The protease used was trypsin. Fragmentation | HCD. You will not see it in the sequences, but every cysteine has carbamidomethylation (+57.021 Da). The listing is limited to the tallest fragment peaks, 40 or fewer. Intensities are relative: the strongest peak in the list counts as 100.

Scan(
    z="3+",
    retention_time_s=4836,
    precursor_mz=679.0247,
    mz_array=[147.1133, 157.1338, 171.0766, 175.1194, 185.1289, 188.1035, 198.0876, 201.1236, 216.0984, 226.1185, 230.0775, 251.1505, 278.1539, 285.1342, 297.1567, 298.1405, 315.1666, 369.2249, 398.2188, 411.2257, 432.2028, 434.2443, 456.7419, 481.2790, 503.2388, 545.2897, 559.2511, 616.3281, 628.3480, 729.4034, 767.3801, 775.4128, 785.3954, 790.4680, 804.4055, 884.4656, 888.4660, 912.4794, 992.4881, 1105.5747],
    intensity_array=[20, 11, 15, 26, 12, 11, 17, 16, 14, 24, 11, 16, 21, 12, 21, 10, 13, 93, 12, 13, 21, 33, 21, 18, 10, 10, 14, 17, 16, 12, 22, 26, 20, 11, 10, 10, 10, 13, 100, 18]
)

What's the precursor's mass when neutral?
(m/z − 1.00728) × 3 = 2034.052 Da.

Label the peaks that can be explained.
147.1133: y1; 278.1539: y2; 434.2443: y4; 767.3801: y7; 992.4881: y9; 1105.5747: y10; 804.4055: y14²⁺; 216.0984: b2; 315.1666: b3; 198.0876: b2-H2O; 297.1567: b3-H2O; 298.1405: b3-NH3; 411.2257: b4-NH3; 481.2790: b5-H2O; 628.3480: b6-H2O; 775.4128: b7-H2O; 912.4794: b8-H2O; 456.7419: b8-H2O²⁺; 188.1035: a2; 157.1338: internal LA-CO; 185.1289: internal LA; 226.1185: internal PQ; 251.1505: internal HL; 285.1342: internal FH; 398.2188: internal FHL; 432.2028: internal FFH; 503.2388: internal AFFH; 545.2897: internal FFHL; 559.2511: internal PQFAD

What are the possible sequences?
* QSVLAFFHLPQFADGVMK: confident

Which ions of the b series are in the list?
b2 and b3.

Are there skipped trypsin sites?
It has none.